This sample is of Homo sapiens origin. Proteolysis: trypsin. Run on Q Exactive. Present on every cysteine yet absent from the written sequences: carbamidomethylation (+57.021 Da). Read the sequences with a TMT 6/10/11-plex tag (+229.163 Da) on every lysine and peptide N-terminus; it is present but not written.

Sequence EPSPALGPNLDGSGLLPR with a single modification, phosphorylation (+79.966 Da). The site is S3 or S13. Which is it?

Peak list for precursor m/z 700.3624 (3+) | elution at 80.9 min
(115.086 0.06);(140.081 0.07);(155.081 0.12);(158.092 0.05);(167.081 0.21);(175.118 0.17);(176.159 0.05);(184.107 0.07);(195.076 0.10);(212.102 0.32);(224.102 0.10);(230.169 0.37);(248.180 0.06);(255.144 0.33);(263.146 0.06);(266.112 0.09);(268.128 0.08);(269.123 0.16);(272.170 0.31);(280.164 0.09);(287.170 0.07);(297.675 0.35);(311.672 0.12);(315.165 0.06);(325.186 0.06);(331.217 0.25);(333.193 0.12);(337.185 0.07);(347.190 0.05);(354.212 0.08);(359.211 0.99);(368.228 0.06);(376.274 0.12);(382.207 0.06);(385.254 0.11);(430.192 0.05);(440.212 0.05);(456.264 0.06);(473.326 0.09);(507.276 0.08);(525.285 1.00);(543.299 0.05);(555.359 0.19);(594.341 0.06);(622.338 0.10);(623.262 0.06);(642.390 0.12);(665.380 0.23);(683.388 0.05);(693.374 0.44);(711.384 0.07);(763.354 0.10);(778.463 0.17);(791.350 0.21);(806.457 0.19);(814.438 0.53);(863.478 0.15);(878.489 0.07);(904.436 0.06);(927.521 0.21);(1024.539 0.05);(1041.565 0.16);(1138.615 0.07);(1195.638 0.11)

The assignment to S3 agrees with b(5) at 791.350, y(8) at 814.438 and y(9) at 927.521, while the assignment to S13 does not. The site is S3, that is, EPS(ph)PALGPNLDGSGLLPR.

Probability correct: 99%
Fragment annotation:
155.081: internal GP
158.092: y(1)-17
175.118: y(1)
184.107: internal PN-28
212.102: internal PN
230.169: whole tag
255.144: y(2)-17
269.123: internal GPN
272.170: y(2)
315.165: internal GSGL
325.186: internal PNL
331.217: a(1)
359.211: b(1)
368.228: y(3)-17
382.207: internal LGPN
385.254: y(3)
440.212: internal PNLD
456.264: b(2)
525.285: b(3)-98
555.359: y(5)
622.338: b(4)-98
623.262: b(3)
642.390: y(6)
693.374: b(5)-98
763.354: a(5)
791.350: b(5)
806.457: b(6)-98
814.438: y(8)
863.478: b(7)-98
904.436: b(6)
927.521: y(9)
1024.539: y(10)-17
1041.565: y(10)
1138.615: y(11)
1195.638: y(12)